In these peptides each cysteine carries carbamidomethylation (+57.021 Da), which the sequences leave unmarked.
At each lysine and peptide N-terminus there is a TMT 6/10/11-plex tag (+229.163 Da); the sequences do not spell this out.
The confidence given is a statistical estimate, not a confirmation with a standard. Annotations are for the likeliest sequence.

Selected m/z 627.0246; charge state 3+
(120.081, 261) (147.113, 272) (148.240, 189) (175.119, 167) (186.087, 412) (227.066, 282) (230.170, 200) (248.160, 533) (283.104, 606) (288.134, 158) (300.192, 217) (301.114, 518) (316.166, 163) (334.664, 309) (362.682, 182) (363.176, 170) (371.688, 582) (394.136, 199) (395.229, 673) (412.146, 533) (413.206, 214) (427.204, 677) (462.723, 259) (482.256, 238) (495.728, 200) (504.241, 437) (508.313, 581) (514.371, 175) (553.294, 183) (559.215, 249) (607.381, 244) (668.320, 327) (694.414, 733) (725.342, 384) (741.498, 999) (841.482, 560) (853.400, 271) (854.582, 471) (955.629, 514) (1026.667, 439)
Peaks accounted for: 175.119 y1+, 186.087 internal GQ, 230.170 tag ion, 301.114 internal DGQ, 334.664 b4++, 363.176 b5++, 427.204 b6++, 462.723 b7++, 482.256 b2+, 504.241 b8-H2O++, 514.371 y4+, 553.294 b3+, 668.320 b4+, 725.342 b5+, 741.498 y6+, 853.400 b6+, 854.582 y7+, 955.629 y8+, 1026.667 y9+
Peptide matches:
1. HDADGQATLLNLLLR | almost certain, 99%
Chemical formula: C79[13C]4H140N23[15N]O25 | Calculated mass: 1878.0526 Da | Matched intensity: 48% | Backbone bonds with an ion: 10 of 14 | Source protein: PCI domain-containing protein (PSMD3, A0ABI7ZCA6) | Protein positions: 194-208 | Measured neutral mass: 1878.052 Da | Order not shown by the fragments: H1-D2, L10-N11

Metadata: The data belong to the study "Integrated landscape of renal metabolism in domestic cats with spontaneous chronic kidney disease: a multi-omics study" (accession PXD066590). Organism of origin: Felis catus. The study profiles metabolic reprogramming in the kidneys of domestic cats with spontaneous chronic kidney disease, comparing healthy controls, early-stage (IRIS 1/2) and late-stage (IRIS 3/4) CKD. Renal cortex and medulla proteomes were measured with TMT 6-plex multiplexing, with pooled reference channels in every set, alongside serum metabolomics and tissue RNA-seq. Experimental condition: material: kidney medulla. Digestion was done with trypsin. Note that the instrument was Orbitrap Fusion Lumos.